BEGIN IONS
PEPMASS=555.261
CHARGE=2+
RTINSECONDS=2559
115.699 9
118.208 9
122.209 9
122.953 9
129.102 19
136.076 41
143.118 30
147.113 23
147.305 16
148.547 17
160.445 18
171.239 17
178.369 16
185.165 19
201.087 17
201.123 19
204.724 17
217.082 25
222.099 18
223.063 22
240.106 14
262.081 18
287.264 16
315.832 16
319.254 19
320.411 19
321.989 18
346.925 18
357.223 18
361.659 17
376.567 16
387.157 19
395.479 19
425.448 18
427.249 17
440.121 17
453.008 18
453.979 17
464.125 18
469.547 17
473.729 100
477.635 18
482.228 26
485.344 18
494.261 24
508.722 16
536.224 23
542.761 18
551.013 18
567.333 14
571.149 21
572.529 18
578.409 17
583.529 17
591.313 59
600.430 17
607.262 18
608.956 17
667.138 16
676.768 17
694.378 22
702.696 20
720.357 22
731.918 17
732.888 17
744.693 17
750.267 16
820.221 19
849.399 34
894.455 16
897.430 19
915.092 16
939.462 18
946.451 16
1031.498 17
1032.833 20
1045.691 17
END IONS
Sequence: YPEEPPSYK (confidence 0.99)
Monoisotopic mass: 1108.5077 Da; Protein: RWD domain-containing protein (CHLRE_03g201776v5, A0A2K3DZN2); Taxon: Chlamydomonas reinhardtii; Precursor neutral mass: 1108.507 Da
Fragment ions: 129.102: y(1)-H2O, 136.076: imm. Y, 147.113: y(1), 473.729: y(8)++, 494.261: y(4), 591.313: y(5), 720.357: y(6), 849.399: y(7), 946.451: y(8)

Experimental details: Taxon: Chlamydomonas reinhardtii. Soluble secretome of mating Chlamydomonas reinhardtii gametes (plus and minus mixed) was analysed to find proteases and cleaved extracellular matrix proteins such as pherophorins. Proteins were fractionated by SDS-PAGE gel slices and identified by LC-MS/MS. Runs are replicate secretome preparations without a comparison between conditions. Sample conditions: material: soluble secretome of mating gametes; extract: SDS-PAGE gel slice, tryptic digest. Proteins were proteolysed with trypsin. Run on Orbitrap Fusion.